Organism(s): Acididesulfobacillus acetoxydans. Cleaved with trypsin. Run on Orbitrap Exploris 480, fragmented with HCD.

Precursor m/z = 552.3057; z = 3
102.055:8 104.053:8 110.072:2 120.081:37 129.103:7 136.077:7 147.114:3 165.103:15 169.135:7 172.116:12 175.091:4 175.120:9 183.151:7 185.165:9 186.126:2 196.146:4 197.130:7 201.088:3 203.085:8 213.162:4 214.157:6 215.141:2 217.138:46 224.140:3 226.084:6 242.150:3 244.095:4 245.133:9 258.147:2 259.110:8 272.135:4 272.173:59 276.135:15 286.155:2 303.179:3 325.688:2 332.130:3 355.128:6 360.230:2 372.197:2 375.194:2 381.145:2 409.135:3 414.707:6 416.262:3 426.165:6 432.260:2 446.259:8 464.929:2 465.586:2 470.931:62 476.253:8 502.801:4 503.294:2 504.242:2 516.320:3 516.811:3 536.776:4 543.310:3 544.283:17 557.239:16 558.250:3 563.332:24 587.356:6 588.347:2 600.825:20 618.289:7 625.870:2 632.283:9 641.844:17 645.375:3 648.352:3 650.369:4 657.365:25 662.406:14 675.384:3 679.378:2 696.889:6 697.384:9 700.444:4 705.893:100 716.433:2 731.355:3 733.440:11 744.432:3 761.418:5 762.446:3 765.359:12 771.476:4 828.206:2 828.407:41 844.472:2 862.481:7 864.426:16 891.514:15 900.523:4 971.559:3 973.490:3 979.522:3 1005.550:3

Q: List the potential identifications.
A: MIPLARPDITDREK
Confidence: near certain, 99%

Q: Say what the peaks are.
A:
Imm-E	102.055
Imm-M	104.053
y1-H2O+	129.103
y1+	147.114
a2+	217.138
b2+	245.133
y2-H2O+	258.147
y3+	432.260
y12+++	470.931
y10++	600.825
int PLARPD	650.369
y11++	657.365
y12-H2O++	696.889
y12-NH3++	697.384
y12++	705.893
y6+	761.418
b7-NH3+	762.446
y8+	973.490
Likely also present: MAEAIAAGIQK, 2+, precursor 551.80. Ions: b2+ 203.085, b3+ 332.130, y5+ 516.320, y6+ 587.356, y7+ 700.444, y8+ 771.476, y9+ 900.523, y10+ 971.559